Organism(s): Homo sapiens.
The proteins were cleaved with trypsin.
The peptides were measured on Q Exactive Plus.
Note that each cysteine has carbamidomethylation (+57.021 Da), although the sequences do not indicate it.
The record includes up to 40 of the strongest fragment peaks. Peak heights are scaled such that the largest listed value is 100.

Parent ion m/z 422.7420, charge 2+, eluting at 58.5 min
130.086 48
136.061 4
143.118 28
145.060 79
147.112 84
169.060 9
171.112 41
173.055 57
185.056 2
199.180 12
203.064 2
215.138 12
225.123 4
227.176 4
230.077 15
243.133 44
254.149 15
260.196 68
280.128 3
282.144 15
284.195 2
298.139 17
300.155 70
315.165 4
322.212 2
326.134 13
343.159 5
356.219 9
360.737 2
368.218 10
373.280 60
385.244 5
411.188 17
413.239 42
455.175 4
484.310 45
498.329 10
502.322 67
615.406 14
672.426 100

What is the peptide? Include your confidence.
(carb)-EGLELLK [probable, 90%]

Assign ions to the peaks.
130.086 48 y1-17
136.061 4 ?
143.118 28 int. GL-28
145.060 79 a1
147.112 84 y1
169.060 9 ?
171.112 41 int. GL
173.055 57 b1
185.056 2 ?
199.180 12 int. LL-28
203.064 2 ?
215.138 12 int. LE-28
225.123 4 int. LE-18
227.176 4 int. LL
230.077 15 b2
243.133 44 int. LE
254.149 15 ?
260.196 68 y2
280.128 3 ?
282.144 15 int. GLE-18
284.195 2 ?
298.139 17 ?
300.155 70 int. GLE
315.165 4 a3
322.212 2 ?
326.134 13 ?
343.159 5 b3
356.219 9 int. LEL
360.737 2 ?
368.218 10 ?
373.280 60 y3
385.244 5 ?
411.188 17 ?
413.239 42 int. GLEL
455.175 4 ?
484.310 45 y4-18
498.329 10 ?
502.322 67 y4
615.406 14 y5
672.426 100 y6

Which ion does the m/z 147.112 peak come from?
Peak at m/z 147.112, assigned y1: the last residue (K), charge 1+.

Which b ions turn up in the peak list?
b1, b2 and b3.